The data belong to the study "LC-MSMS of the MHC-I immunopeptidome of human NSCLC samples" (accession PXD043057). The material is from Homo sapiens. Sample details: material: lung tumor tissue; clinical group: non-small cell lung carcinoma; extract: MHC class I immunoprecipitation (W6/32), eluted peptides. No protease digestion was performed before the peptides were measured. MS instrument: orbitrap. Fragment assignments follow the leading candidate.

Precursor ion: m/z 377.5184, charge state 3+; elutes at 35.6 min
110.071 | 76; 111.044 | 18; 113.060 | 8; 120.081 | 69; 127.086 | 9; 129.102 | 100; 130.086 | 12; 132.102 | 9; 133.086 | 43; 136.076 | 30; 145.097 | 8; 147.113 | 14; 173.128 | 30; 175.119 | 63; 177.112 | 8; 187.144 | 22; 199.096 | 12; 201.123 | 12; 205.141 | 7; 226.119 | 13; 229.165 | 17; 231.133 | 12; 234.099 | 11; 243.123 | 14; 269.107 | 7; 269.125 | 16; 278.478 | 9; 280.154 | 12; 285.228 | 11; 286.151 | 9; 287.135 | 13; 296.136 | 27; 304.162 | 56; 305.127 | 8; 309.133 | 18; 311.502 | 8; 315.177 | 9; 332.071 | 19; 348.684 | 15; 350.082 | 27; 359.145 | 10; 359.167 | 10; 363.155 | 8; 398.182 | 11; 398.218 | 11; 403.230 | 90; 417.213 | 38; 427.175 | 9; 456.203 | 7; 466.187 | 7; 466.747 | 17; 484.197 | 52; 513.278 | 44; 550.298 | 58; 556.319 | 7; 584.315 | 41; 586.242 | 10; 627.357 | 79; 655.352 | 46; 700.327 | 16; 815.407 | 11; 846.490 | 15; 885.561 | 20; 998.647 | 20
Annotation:
175.119,y1 +R
304.162,y2 +E
403.230,y3 +V
550.298,y4 +F
296.136,b3 +GTH
427.175,b4 +M
484.197,b5 +G
286.151,y2-H2O
287.135,y2-NH3
315.177,y5-H2O 2+
466.187,b5-H2O
456.203,a5
110.071,imm(H)
120.081,imm(F)
Rank 1: GTHMGPFVER
Reliability: 0.99
PTMs: none; Elemental formula: C49H75N15O14S; Theoretical neutral mass: 1129.5339 Da; Mass error: -0.4 ppm; Intensity explained: 36%; Protein match: EH domain-containing protein 2 (EHD2, Q9NZN4)